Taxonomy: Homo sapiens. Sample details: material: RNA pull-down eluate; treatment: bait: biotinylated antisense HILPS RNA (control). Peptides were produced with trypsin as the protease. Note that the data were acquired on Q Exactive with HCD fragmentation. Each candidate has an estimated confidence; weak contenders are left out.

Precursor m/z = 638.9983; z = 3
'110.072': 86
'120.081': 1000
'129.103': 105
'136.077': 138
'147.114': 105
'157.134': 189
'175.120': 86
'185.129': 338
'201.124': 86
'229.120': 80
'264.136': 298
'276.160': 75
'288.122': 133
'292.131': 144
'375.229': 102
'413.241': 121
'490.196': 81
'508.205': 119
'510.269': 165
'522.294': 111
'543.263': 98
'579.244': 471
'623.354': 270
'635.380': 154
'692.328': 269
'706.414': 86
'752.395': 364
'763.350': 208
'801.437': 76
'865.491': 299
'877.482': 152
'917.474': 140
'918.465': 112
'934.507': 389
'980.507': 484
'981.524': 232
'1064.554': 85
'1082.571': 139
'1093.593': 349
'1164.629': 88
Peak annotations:
120.081 immonium F
129.103 y1-H2O+
136.077 immonium Y
147.114 y1+
157.134 internal AL-CO
185.129 internal AL
201.124 internal VE-CO
229.120 internal VE
264.136 a2+
276.160 y2+
288.122 internal SEA
292.131 b2+
375.229 y3+
490.196 b4-H2O+
508.205 b4+
522.294 y4+
579.244 b5+
635.380 y5+
692.328 b6+
706.414 y6+
877.482 y8+
917.474 y9-NH3+
934.507 y9+
1064.554 y10-NH3+
Best candidate: [Carbamidomethyl]-AYSEALAAFGNGALFVEK
Conf.: 0.75
Precursor neutral mass: 1913.973 Da